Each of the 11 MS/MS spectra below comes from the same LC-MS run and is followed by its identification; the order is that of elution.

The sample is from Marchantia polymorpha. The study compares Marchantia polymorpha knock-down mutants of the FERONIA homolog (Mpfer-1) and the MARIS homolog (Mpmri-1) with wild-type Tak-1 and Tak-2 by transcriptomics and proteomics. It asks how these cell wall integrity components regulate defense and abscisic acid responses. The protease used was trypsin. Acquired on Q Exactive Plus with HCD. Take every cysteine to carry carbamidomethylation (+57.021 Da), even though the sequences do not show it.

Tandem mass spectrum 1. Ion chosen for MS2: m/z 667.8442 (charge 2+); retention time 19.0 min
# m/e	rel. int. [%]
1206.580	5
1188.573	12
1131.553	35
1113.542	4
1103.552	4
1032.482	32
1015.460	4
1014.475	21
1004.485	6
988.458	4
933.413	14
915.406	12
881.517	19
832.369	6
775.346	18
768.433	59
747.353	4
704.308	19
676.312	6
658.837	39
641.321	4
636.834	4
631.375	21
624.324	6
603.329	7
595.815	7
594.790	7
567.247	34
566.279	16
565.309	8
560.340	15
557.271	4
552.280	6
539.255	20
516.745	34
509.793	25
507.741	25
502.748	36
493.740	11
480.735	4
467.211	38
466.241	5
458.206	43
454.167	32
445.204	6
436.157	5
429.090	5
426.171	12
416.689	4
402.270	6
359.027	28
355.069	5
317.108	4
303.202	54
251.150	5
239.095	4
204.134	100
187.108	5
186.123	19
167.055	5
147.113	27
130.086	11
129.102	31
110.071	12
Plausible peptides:
  (pyro)-QFDSRSARTVGK (fairly confident)
Modifications: cyclisation to pyroglutamate on the N-terminus; Precursor mass error: -0.0 ppm; Observed mass: 1333.674 Da; Order taken from the database: Q1-T9
What each peak is: y1 +K = 147.113; y2 +G = 204.134; y3 +V = 303.202; b9 = 1032.482; b9 2+ = 516.745; b10 +V = 1131.553; b10 2+ = 566.279; b11 +G = 1188.573; b11 2+ = 594.790; y1-H2O = 129.102; y1-NH3 = 130.086; y2-H2O = 186.123; y2-NH3 = 187.108; b9-H2O = 1014.475; b9-NH3 = 1015.460; b9-H2O 2+ = 507.741; b10-H2O = 1113.542; b10-H2O 2+ = 557.271; a9 = 1004.485; a10 = 1103.552; parent-H2O 2+ = 658.837

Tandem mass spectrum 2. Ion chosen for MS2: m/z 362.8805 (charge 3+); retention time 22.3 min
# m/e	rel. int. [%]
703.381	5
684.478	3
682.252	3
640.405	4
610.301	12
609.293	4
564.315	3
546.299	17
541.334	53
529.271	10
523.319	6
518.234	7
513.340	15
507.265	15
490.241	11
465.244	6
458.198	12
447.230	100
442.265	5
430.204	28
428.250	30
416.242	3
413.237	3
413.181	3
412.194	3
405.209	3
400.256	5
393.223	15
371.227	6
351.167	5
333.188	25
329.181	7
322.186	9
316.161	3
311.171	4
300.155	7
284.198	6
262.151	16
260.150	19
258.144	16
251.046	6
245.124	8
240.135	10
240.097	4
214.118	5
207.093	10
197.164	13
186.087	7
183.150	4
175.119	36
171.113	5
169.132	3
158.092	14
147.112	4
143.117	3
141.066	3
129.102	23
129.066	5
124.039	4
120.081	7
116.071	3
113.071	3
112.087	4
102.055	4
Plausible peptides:
  KEAVLVNASR (confident)
Modifications: none; Precursor mass error: +0.3 ppm; Observed mass: 1085.620 Da; Order taken from the database: K1-E2
What each peak is: y1 +R = 175.119; y2 +S = 262.151; y3 +A = 333.188; y4 +N = 447.230; y5 +V = 546.299; b2 +KE = 258.144; b3 +A = 329.181; b4 +V = 428.250; b5 +L = 541.334; b6 +V = 640.405; y1-NH3 = 158.092; y2-NH3 = 245.124; y3-NH3 = 316.161; y4-NH3 = 430.204; y5-NH3 = 529.271; b2-H2O = 240.135; b3-H2O = 311.171; b5-H2O = 523.319; a4 = 400.256; a5 = 513.340; internal-AV-CO = 143.117; internal-AV = 171.113; internal-NA = 186.087; internal-VN = 214.118; internal-AVL = 284.198; internal-EAV = 300.155; internal-EAVL = 413.237; imm(E) = 102.055; imm(R-NH3) = 112.087

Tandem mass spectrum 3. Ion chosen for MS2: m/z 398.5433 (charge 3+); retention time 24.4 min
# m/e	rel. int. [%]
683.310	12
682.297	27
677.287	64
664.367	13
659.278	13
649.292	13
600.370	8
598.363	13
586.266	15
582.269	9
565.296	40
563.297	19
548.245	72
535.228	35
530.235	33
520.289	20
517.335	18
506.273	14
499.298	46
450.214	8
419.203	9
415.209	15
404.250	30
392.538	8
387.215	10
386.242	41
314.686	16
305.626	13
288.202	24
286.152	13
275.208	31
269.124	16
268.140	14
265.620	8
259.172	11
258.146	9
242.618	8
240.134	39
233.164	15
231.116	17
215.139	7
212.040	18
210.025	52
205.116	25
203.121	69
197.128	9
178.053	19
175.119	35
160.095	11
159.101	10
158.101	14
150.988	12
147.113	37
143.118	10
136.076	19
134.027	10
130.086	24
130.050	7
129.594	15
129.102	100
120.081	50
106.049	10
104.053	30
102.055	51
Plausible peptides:
  ERFDEIEKK (confident)
Modifications: none; Precursor mass error: -0.6 ppm; Observed mass: 1192.608 Da; Order taken from the database: E1-R2, F3-D4
What each peak is: y1 +K = 147.113; y2 +K = 275.208; y3 +E = 404.250; y4 +I = 517.335; y4 2+ = 259.172; b2 +ER = 286.152; b4 +FD = 548.245; b5 +E = 677.287; y1-H2O = 129.102; y1-NH3 = 130.086; y2-NH3 2+ = 129.594; y3-H2O = 386.242; y5-H2O 2+ = 314.686; b2-H2O = 268.140; b2-NH3 = 269.124; b3-H2O = 415.209; b4-H2O = 530.235; b4-H2O 2+ = 265.620; b5-H2O = 659.278; a1 = 102.055; a5 = 649.292; parent-H2O 3+ = 392.538; internal-RFD = 419.203; imm(F) = 120.081

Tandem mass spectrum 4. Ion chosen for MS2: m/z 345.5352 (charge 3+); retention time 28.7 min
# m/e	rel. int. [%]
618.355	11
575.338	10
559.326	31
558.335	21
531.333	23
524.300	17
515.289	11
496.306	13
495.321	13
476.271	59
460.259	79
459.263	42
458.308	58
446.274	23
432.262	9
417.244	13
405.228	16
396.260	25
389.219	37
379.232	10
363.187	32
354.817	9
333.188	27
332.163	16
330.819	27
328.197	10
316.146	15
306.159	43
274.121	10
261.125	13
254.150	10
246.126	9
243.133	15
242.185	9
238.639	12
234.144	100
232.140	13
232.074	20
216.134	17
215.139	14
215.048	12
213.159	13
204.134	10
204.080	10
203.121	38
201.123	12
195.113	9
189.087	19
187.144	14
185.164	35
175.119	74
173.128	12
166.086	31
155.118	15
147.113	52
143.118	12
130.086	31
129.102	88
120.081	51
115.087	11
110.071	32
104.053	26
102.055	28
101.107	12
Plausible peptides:
  KM(ox)LAVLESK (confident)
Modifications: oxidation on M2; Precursor mass error: -0.4 ppm; Observed mass: 1033.584 Da; Order taken from the database: K1-L3
What each peak is: y1 +K = 147.113; y2 +S = 234.144; y3 +E = 363.187; y4 +L = 476.271; y4 2+ = 238.639; y5 +V = 575.338; b3 +KM(ox)L = 389.219; b3 2+ = 195.113; b4 +A = 460.259; b5 +V = 559.326; y1-H2O = 129.102; y1-NH3 = 130.086; y2-H2O = 216.134; b4-CH4SO = 396.260; b6-NH3 2+ = 328.197; a1 = 101.107; a4 = 432.262; a5 = 531.333; internal-M(ox)LA = 332.163; imm(E) = 102.055; imm(M) = 104.053

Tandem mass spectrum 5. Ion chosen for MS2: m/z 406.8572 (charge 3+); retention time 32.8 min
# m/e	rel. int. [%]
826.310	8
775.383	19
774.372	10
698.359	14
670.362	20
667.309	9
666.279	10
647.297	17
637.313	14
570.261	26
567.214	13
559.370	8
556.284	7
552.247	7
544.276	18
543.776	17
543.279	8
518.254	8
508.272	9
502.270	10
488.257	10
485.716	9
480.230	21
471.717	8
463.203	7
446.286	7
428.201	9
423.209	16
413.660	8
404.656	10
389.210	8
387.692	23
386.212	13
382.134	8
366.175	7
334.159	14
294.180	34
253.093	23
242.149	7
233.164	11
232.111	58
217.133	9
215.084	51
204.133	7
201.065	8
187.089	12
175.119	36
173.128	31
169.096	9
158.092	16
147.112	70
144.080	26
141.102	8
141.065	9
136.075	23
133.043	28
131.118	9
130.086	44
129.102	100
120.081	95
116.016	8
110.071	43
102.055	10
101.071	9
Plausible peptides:
  CVNAHEDVFK (confident)
Modifications: only the fixed ones; Precursor mass error: -0.1 ppm; Observed mass: 1217.550 Da; Order taken from the database: C1-V2
What each peak is: y1 +K = 147.112; y2 +F = 294.180; y4 +DV = 508.272; y5 +E = 637.313; y6 +H = 774.372; y6 2+ = 387.692; y7 2+ +A = 423.209; y8 2+ +N = 480.230; b7 = 826.310; b7 2+ = 413.660; y1-H2O = 129.102; y1-NH3 = 130.086; y8-NH3 2+ = 471.717; b7-H2O 2+ = 404.656; a1 = 133.043; a2 = 232.111; internal-HED = 382.134; imm(E) = 102.055; imm(H) = 110.071; imm(F) = 120.081

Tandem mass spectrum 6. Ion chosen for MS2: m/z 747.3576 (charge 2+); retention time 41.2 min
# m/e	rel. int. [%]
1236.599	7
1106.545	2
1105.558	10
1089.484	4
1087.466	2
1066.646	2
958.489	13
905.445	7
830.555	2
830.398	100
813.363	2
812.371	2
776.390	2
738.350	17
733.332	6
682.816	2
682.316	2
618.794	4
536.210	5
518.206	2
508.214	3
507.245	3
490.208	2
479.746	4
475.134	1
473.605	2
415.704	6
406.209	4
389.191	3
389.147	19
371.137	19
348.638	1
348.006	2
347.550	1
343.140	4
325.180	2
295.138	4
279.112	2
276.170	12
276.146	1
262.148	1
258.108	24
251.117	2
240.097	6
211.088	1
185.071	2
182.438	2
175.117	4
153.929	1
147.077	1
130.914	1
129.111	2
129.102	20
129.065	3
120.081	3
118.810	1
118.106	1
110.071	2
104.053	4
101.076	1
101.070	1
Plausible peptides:
  EQMFKPPEGTSSR (confident)
Modifications: none; Precursor mass error: +1.8 ppm; Observed mass: 1492.701 Da; Order taken from the database: E1-Q2, P7-E8, G9-S11
What each peak is: y1 +R = 175.117; y2 +S = 262.148; y5 +GTS = 507.245; y7 +PE = 733.332; y8 +P = 830.398; y8 2+ = 415.704; y9 +K = 958.489; y9 2+ = 479.746; y10 +F = 1105.558; y11 +M = 1236.599; y11 2+ = 618.794; b2 +EQ = 258.108; b3 +M = 389.147; b4 +F = 536.210; y8-H2O = 812.371; y8-NH3 = 813.363; b2-H2O = 240.097; b3-H2O = 371.137; b4-H2O = 518.206; parent-H2O 2+ = 738.350; internal-FK = 276.170; internal-MF = 279.112; imm(Q) = 101.070; imm(M) = 104.053; imm(F) = 120.081; imm(R) = 129.111

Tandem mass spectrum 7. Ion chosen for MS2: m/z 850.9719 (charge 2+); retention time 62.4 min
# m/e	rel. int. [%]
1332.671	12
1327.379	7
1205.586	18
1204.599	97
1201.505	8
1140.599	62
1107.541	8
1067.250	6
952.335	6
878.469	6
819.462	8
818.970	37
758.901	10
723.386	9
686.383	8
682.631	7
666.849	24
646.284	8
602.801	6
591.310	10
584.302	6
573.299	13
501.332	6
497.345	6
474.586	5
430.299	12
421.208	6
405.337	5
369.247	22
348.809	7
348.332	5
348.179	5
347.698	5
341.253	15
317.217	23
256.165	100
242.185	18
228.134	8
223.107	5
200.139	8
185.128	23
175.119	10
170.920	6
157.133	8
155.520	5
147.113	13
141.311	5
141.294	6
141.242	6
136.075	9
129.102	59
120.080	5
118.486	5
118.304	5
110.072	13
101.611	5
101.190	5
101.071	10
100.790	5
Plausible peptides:
  AIALKPNDTTLIM(ox)QR (confident)
Modifications: oxidation on M13; Precursor mass error: +0.1 ppm; Observed mass: 1699.929 Da; Order taken from the database: A1-I2, N7-D8, T9-Q14
What each peak is: y1 +R = 175.119; y7 = 878.469; y9 +ND = 1107.541; y10 +P = 1204.599; y10 2+ = 602.801; y11 +K = 1332.671; y11 2+ = 666.849; y12 2+ +L = 723.386; y13 2+ +A = 758.901; b2 +AI = 185.128; b3 +A = 256.165; b4 +L = 369.247; b5 +K = 497.345; y10-CH4SO = 1140.599; a2 = 157.133; a4 = 341.253; parent-CH4SO 2+ = 818.970; internal-LK = 242.185; imm(Q) = 101.071

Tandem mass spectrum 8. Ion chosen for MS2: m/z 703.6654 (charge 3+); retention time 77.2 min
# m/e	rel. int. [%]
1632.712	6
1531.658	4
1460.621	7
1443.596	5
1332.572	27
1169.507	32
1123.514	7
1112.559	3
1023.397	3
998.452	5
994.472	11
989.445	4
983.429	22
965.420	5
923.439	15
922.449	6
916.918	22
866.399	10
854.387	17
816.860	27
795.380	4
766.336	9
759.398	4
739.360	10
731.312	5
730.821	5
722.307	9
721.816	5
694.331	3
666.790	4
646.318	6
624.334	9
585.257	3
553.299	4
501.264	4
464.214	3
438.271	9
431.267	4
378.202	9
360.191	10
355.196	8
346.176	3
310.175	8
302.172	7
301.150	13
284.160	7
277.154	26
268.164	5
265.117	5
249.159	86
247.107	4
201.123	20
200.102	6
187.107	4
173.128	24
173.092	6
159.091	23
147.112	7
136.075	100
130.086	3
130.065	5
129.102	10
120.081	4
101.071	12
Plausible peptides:
  LYTVTAQYWEDDADKYK (confident)
Modifications: none; Precursor mass error: +0.2 ppm; Observed mass: 2107.974 Da; Order taken from the database: none
What each peak is: y1 +K = 147.112; y2 +Y = 310.175; y3 +K = 438.271; y4 +D = 553.299; y5 +A = 624.334; y6 +D = 739.360; y7 +D = 854.387; y8 +E = 983.429; y9 +W = 1169.507; y9 2+ = 585.257; y10 +Y = 1332.572; y10 2+ = 666.790; y11 +Q = 1460.621; y11 2+ = 730.821; y12 +A = 1531.658; y12 2+ = 766.336; y13 +T = 1632.712; y13 2+ = 816.860; y14 2+ +V = 866.399; y15 2+ +T = 916.918; y16 2+ +Y = 998.452; b2 +LY = 277.154; b3 +T = 378.202; y1-H2O = 129.102; y1-NH3 = 130.086; y8-H2O = 965.420; y11-NH3 = 1443.596; y11-H2O 2+ = 721.816; y11-NH3 2+ = 722.307; y16-H2O 2+ = 989.445; b3-H2O = 360.191; b7-H2O = 759.398; a2 = 249.159; internal-TA = 173.092; internal-TV-CO = 173.128; internal-AQ = 200.102; internal-TV = 201.123; internal-YT-H2O = 247.107; internal-YT = 265.117; internal-TVT-H2O = 284.160; internal-TAQ = 301.150; internal-TVT = 302.172; internal-TAQY = 464.214; imm(Q) = 101.071; imm(Y) = 136.075; imm(W) = 159.091

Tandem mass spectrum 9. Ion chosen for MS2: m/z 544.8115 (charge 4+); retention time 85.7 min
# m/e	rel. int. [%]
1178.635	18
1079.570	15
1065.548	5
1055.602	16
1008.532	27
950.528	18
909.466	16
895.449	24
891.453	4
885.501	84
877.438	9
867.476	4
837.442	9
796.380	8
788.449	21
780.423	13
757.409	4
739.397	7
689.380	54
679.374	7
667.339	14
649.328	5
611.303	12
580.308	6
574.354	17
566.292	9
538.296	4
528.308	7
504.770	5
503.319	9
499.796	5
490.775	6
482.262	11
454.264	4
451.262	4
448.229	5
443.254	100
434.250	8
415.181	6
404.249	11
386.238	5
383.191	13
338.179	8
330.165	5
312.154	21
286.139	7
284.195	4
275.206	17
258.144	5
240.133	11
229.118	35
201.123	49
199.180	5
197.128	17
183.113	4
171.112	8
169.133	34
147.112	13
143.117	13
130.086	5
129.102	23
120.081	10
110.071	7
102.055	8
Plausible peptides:
  VEISHISELIGLPVDAVEKK (confident)
Modifications: none; Precursor mass error: +0.8 ppm; Observed mass: 2175.217 Da; Order taken from the database: V1-E2, I3-H5, S7-E8
What each peak is: y1 +K = 147.112; y2 +K = 275.206; y3 +E = 404.249; y4 +V = 503.319; y5 +A = 574.354; y6 +D = 689.380; y7 +V = 788.449; y8 +P = 885.501; y8 2+ = 443.254; y9 2+ +L = 499.796; y10 +G = 1055.602; y10 2+ = 528.308; b2 +VE = 229.118; b5 +ISH = 566.292; b6 +I = 679.374; b8 +SE = 895.449; b8 2+ = 448.229; b9 +L = 1008.532; b9 2+ = 504.770; b11 +IG = 1178.635; y1-H2O = 129.102; y1-NH3 = 130.086; y3-H2O = 386.238; y8-H2O 2+ = 434.250; b8-H2O = 877.438; a2 = 201.123; a5 = 538.296; internal-IG-CO = 143.117; internal-PV-CO = 169.133; internal-IG = 171.112; internal-PV = 197.128; internal-EK-H2O = 240.133; internal-EK = 258.144; internal-LIG = 284.195; internal-VDA = 286.139; internal-PVD = 312.154; internal-EIS = 330.165; internal-ISH = 338.179; internal-PVDA = 383.191; internal-DAVE = 415.181; internal-ISHI = 451.262; internal-PVDAV = 482.262; internal-PVDAVE = 611.303; imm(E) = 102.055; imm(H) = 110.071

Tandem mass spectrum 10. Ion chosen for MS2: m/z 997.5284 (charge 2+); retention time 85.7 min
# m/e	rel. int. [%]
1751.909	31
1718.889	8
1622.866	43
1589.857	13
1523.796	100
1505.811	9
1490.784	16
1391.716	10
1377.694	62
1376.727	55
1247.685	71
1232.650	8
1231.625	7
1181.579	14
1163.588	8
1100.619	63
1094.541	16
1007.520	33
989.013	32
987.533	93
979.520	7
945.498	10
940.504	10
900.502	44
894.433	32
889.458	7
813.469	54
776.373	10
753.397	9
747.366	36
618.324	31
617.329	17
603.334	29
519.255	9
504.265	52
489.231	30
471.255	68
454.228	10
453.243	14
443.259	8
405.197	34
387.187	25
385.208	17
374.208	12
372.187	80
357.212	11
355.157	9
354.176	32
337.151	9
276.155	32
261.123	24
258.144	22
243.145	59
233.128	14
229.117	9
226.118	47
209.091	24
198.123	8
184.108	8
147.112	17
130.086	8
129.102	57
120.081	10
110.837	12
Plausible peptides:
  NKEVFEFLSSPIVVEEK (confident)
Modifications: none; Precursor mass error: +0.7 ppm; Observed mass: 1993.042 Da; Order taken from the database: P11-I12
What each peak is: y1 +K = 147.112; y2 +E = 276.155; y3 +E = 405.197; y4 +V = 504.265; y5 +V = 603.334; y7 +PI = 813.469; y8 +S = 900.502; y9 +S = 987.533; y10 +L = 1100.619; y11 +F = 1247.685; y12 +E = 1376.727; y13 +F = 1523.796; y14 +V = 1622.866; y15 +E = 1751.909; y16 2+ +K = 940.504; b2 +NK = 243.145; b3 +E = 372.187; b4 +V = 471.255; b5 +F = 618.324; b6 +E = 747.366; b7 +F = 894.433; b8 +L = 1007.520; b9 +S = 1094.541; b10 +S = 1181.579; b12 +PI = 1391.716; b13 +V = 1490.784; b14 +V = 1589.857; b15 +E = 1718.889; y1-H2O = 129.102; y1-NH3 = 130.086; y2-H2O = 258.144; y3-H2O = 387.187; y13-H2O 2+ = 753.397; b2-NH3 = 226.118; b3-H2O = 354.176; b3-NH3 = 355.157; b4-H2O = 453.243; b4-NH3 = 454.228; a4 = 443.259; a8 = 979.520; parent-NH3 2+ = 989.013; internal-EV = 229.117; internal-KEV = 357.212; internal-LSSP = 385.208; imm(F) = 120.081

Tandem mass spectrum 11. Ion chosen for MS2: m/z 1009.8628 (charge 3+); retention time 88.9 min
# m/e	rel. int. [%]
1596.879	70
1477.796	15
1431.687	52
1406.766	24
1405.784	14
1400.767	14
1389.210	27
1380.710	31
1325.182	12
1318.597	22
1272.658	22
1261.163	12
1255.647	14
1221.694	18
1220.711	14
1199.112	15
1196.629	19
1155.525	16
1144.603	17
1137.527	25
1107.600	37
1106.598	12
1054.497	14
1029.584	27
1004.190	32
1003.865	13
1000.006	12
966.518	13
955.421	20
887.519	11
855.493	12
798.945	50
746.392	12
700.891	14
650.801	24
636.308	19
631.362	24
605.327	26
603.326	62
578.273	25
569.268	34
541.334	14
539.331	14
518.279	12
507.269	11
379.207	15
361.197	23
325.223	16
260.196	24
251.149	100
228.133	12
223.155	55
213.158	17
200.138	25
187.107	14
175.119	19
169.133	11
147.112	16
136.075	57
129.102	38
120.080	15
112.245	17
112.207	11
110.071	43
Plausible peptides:
  HLQQEGFDVTYLPVKQDGLIDLEELK (confident)
Modifications: none; Precursor mass error: +2.1 ppm; Observed mass: 3026.567 Da; Order taken from the database: H1-L2, G6-D8, P13-V14, G18-I20
What each peak is: y1 +K = 147.112; y2 +L = 260.196; y4 +EE = 518.279; y5 +L = 631.362; y6 +D = 746.392; y9 +GLI = 1029.584; y10 +D = 1144.603; y11 +Q = 1272.658; y12 +K = 1400.767; y12 2+ = 700.891; y14 +PV = 1596.879; y14 2+ = 798.945; y15 2+ +L = 855.493; y21 2+ = 1196.629; y22 2+ +E = 1261.163; y23 2+ +Q = 1325.182; y24 2+ +Q = 1389.210; b2 +HL = 251.149; b3 +Q = 379.207; b4 +Q = 507.269; b5 +E = 636.308; b8 +GFD = 955.421; b9 +V = 1054.497; b10 +T = 1155.525; b10 2+ = 578.273; b11 +Y = 1318.597; b12 +L = 1431.687; b17 2+ = 1000.006; b21 2+ = 1199.112; b22 2+ +L = 1255.647; y1-H2O = 129.102; y24-NH3 2+ = 1380.710; b3-H2O = 361.197; b10-H2O = 1137.527; b10-H2O 2+ = 569.268; b11-H2O 2+ = 650.801; a2 = 223.155; parent-H2O 3+ = 1003.865; parent-NH3 3+ = 1004.190; internal-PVK = 325.223; imm(H) = 110.071; imm(F) = 120.080; imm(Y) = 136.075